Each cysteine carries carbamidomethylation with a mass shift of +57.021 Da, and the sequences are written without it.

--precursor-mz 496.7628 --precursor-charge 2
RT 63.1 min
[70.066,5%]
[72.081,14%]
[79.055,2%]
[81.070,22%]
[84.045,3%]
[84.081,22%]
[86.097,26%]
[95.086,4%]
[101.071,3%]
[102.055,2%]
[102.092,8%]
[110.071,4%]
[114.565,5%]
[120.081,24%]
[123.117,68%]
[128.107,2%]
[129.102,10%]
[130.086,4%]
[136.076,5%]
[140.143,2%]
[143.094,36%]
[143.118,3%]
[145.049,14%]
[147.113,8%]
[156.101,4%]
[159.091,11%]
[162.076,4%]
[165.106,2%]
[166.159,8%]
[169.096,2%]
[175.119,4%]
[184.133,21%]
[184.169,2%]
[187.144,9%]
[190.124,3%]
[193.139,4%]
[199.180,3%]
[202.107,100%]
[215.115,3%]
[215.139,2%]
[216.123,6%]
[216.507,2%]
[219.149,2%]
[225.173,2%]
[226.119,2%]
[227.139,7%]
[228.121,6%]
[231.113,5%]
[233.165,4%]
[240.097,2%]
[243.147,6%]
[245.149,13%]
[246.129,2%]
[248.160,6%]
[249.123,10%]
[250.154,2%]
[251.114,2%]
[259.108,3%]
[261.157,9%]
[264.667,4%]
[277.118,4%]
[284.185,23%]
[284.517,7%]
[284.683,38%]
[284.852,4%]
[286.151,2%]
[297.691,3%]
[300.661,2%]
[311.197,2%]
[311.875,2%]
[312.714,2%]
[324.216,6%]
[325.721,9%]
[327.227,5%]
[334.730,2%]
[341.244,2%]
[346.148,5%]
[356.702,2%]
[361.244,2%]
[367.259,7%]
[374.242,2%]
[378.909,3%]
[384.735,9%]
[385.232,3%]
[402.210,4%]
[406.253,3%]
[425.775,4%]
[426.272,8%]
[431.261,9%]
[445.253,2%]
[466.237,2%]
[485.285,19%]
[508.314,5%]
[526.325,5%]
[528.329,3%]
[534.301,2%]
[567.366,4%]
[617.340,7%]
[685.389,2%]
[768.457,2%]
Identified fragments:
- y1, 147.11
- y2, 261.16
- y3, 374.24
- y4, 431.26
- y5, 617.34
- b2, 277.12
- y1-18, 129.10
- y1-17, 130.09
- y2-18, 243.15
- y5-17^2, 300.66
- b2-18, 259.11
- a1, 102.06
- a2, 249.12
- imm V, 72.08
- imm E-18, 84.05
- imm K-17, 84.08
- imm L/I, 86.10
- imm F, 120.08
- imm W, 159.09
First choice: EFVWGLNK
Confidence: 99%
Formula: C48H69N11O12 | Calculated mass: 991.5127 Da | Precursor error: -1.7 ppm | Intensity explained: 22% | Backbone bonds with an ion: 6 of 7 | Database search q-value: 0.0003

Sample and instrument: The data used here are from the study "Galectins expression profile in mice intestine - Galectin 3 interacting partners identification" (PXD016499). Sample from Mus musculus. The sample: strain: C57BL/6; material: jejunum enterocytes. Proteins were digested with trypsin. Precursor fragmentation: HCD.